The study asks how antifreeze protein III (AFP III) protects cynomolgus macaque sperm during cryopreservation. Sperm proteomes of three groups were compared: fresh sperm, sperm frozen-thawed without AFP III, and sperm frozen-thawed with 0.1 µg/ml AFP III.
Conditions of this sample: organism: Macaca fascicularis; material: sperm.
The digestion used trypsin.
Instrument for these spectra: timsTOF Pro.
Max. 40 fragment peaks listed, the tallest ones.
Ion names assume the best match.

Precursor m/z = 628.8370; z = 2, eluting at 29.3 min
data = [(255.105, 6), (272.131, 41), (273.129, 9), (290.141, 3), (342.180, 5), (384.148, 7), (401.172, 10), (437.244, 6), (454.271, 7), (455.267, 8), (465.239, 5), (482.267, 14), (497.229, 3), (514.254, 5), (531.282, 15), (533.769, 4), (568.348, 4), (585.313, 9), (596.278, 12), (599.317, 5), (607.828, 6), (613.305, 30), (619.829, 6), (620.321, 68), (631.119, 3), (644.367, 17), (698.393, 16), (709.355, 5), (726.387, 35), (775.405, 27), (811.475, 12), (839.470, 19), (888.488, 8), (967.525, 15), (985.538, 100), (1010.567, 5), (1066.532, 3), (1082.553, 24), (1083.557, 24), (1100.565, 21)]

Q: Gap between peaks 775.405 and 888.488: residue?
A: Measured gap 113.083 versus residue mass 113.084: a match to leucine or isoleucine (L/I).

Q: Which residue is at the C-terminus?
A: The residue is arginine (R).

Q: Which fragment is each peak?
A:
- 290.141: y2
- 531.282: y4
- 644.367: y5
- 775.405: y6
- 888.488: y7
- 985.538: y8
- 1100.565: y9
- 272.131: b2
- 482.267: b4
- 613.305: b5
- 726.387: b6
- 839.470: b7
- 967.525: b8
- 1082.553: b9
- 401.172: y3-NH3
- 514.254: y4-NH3
- 255.105: b2-NH3
- 465.239: b4-NH3
- 596.278: b5-NH3
- 709.355: b6-NH3
- 454.271: a4
- 585.313: a5
- 698.393: a6
- 811.475: a7
- 619.829: precursor-H2O++
- 620.321: precursor-NH3++
- 342.180: internal-PIM
- 455.267: internal-PIMI
- 568.348: internal-PIMIL
- 1083.557: b9 iso1

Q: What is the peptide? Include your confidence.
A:
#1 RDPIMILQDR	firm, 99%